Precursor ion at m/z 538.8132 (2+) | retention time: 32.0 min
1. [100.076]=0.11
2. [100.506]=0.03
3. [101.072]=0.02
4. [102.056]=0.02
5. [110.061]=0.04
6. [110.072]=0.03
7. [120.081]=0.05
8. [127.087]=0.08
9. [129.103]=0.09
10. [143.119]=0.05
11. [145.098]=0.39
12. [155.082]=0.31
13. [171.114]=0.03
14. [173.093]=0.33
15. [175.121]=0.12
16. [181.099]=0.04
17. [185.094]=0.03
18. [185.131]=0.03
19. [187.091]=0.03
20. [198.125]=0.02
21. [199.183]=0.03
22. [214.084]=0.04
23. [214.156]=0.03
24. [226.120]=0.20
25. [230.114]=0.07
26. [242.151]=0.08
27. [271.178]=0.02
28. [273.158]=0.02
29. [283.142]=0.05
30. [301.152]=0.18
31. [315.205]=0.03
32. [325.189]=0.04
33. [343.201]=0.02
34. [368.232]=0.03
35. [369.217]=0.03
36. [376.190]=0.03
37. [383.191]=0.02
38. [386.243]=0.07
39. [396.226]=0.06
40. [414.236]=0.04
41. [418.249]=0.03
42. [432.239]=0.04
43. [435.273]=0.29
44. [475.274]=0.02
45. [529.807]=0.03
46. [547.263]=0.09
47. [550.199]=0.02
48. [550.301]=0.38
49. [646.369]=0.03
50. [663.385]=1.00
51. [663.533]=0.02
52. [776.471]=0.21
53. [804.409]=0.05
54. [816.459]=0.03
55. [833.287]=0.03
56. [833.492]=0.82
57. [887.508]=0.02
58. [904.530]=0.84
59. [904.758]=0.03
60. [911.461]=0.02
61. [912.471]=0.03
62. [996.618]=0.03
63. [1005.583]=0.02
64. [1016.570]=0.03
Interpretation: ATAGIIDFIR 99%
Molecular formula: C49H81N13O14 | Calculated mass: 1075.6026 Da | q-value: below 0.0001 | Protein: Methyl-accepting chemotaxis protein (MCP) signalling domain (DEACI_0168, A0A8S0Y064) | Species: Acididesulfobacillus acetoxydans | Measured neutral mass: 1075.612 Da | Residues whose order the peaks leave open: F8-I9
Peak assignments:
- y1 +R, 175.121
- y3 +FI, 435.273
- y4 +D, 550.301
- y5 +I, 663.385
- y6 +I, 776.471
- y7 +G, 833.492
- y8 +A, 904.530
- y9 +T, 1005.583
- b2 +AT, 173.093
- b4 +AG, 301.152
- b5 +I, 414.236
- y2-NH3, 271.178
- y3-NH3, 418.249
- y7-NH3, 816.459
- y8-NH3, 887.508
- b2-H2O, 155.082
- b3-H2O, 226.120
- b4-H2O, 283.142
- b5-H2O, 396.226
- a2, 145.098
- a4, 273.158
- a5, 386.243
- precursor-H2O^2, 529.807
- int. GI-CO, 143.119
- int. GI, 171.114
- int. TAG, 230.114
- int. AGI, 242.151
- int. TAGI, 343.201
- int. IDF, 376.190
- imm. F, 120.081

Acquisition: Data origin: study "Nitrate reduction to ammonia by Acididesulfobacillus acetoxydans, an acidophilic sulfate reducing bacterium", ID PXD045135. Sample origin: Acididesulfobacillus acetoxydans. Sample details: strain: DSM 29876; material: cells; medium: anoxic basal medium with glycerol and yeast extract; time: mid-exponential phase; treatment: nitrate as electron acceptor (20 mM nitrate). Proteins were cut into peptides with trypsin. Recorded with HCD fragmentation (instrument: Orbitrap Exploris 480).